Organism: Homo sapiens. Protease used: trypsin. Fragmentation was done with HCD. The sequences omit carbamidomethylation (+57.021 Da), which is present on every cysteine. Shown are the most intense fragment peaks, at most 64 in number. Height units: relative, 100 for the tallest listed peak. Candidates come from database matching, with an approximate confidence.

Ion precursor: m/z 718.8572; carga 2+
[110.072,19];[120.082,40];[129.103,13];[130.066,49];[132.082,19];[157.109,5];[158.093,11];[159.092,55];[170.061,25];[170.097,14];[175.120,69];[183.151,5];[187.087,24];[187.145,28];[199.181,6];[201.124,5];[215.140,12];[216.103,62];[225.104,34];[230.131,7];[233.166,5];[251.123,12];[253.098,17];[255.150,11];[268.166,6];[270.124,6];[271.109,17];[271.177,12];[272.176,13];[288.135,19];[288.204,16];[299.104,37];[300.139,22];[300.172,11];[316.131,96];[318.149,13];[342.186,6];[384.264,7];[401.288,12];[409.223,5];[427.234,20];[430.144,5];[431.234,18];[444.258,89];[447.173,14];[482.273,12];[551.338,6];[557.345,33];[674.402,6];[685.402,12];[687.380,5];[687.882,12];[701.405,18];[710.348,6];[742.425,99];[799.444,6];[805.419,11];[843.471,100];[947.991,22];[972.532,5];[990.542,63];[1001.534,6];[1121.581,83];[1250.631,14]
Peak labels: y1 +R 175.12, y4 +PAT 444.26, y5 +L 557.35, y6 +Q 685.40, y7 +G 742.43, y8 +T 843.47, y9 +F 990.54, y10 +M 1121.58, y11 +E 1250.63, b2 +WE 316.13, b3 +M 447.17, y1-H2O 157.11, y1-NH3 158.09, y4-NH3 427.23, y9-H2O 972.53, a2 288.14, p-NH3 2+ 710.35, F immonium 120.08, W immonium 159.09
Ranked matches:
- WEMFTGQLPATR	99%
Bonds covered: 9 of 11 | Source protein: Archaemetzincin-1 (AMZ1, Q400G9) | Precursor neutral mass: 1435.700 Da